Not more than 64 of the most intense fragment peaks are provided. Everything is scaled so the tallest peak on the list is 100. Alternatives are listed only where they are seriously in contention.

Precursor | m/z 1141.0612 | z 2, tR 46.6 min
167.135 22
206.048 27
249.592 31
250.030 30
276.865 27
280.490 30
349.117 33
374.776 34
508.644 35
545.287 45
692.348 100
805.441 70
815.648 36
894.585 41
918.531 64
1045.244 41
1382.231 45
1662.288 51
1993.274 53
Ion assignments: 545.287: y5; 692.348: y6; 805.441: y7; 918.531: y8
Plausible peptides: {"WLAC[Carbamidomethyl]QSM[Oxidation]DNQILIFGAQNR": "60%", "another sequence or form": "40%"}
Observed mass: 2280.108 Da

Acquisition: The digest was prepared with trypsin. Run on Q Exactive.